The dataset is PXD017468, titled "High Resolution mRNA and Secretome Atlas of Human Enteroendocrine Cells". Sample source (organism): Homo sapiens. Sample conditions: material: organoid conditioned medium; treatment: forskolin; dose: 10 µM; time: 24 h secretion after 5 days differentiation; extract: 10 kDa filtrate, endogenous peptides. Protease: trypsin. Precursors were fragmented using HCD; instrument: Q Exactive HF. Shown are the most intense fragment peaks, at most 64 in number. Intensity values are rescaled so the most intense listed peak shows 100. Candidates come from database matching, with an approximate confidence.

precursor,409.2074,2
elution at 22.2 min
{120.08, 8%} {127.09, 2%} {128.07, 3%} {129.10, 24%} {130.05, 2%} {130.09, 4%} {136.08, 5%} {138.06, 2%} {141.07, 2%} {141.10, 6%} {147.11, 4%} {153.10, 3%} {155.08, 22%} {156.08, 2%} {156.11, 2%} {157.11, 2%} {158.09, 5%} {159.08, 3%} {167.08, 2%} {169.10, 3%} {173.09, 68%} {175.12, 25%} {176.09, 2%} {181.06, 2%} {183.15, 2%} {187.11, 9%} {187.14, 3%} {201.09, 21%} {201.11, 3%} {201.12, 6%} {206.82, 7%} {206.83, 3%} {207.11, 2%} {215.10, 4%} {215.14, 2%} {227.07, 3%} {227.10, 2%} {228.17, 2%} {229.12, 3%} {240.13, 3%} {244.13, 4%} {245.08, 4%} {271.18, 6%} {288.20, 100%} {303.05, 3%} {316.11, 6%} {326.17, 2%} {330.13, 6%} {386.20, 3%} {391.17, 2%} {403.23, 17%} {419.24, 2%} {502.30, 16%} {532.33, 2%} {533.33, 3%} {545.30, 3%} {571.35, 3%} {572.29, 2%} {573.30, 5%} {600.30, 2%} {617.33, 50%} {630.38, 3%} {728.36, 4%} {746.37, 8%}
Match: AEDVDLR
Match confidence: firm
Other candidates: none
Modified residues: none; Molecular formula: C33H56N10O14; Bond coverage: 6 of 6; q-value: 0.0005; Protein match: Pyruvate kinase PKM (PKM, P14618); Protein positions: 483-489; Organism: Homo sapiens; Measured neutral mass: 816.400 Da; Cleavage: one end was not made by the enzyme
Peak assignments: [(175.12, "y1 +R"), (288.20, "y2 +L"), (403.23, "y3 +D"), (502.30, "y4 +V"), (617.33, "y5 +D"), (746.37, "y6 +E"), (201.09, "b2 +AE"), (316.11, "b3 +D"), (157.11, "y1-H2O"), (158.09, "y1-NH3"), (271.18, "y2-NH3"), (386.20, "y3-NH3"), (600.30, "y5-NH3"), (728.36, "y6-H2O"), (173.09, "a2"), (187.11, "DV-CO internal"), (201.12, "DL-CO internal"), (215.10, "DV internal"), (227.07, "ED-H2O internal"), (229.12, "DL internal"), (245.08, "ED internal"), (330.13, "DVD internal")]